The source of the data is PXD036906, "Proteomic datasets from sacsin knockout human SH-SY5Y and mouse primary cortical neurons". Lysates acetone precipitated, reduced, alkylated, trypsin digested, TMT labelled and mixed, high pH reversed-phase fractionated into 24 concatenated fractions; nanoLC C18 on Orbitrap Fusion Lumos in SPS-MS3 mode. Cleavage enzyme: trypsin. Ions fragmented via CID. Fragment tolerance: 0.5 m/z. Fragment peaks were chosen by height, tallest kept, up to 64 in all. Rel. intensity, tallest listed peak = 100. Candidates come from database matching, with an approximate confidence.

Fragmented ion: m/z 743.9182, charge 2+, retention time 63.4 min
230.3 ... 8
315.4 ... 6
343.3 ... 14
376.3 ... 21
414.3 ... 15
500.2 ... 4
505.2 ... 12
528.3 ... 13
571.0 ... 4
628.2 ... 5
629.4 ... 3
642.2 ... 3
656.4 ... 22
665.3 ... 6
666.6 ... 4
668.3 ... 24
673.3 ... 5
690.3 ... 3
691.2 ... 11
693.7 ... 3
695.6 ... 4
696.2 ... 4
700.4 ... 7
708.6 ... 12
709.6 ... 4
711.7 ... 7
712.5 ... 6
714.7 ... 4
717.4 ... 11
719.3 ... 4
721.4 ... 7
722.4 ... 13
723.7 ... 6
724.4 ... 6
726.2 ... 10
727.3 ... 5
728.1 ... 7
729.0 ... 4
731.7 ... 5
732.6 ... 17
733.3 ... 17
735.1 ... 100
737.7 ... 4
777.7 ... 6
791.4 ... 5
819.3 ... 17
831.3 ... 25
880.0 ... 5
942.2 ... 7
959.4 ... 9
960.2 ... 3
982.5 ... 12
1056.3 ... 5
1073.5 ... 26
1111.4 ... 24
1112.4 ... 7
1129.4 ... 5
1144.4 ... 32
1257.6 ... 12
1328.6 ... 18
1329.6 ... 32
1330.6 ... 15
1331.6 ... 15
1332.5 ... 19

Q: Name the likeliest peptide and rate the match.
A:
  (+229.16)-LANQYYEK(+229.16), probability 99%

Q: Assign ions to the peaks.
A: 376.3 = y1 | 505.2 = y2 | 668.3 = y3 | 831.3 = y4 | 959.4 = y5 | 1073.5 = y6 | 1144.4 = y7 | 343.3 = b1 | 414.3 = b2 | 528.3 = b3 | 656.4 = b4 | 819.3 = b5 | 982.5 = b6 | 1111.4 = b7 | 500.2 = a3 | 735.1 = p-H2O++ | 960.2 = y5 isotope | 1112.4 = b7 isotope

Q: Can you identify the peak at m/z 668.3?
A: The peak at m/z 668.3 is y3: the last 3 residues (YEK), charge 1+.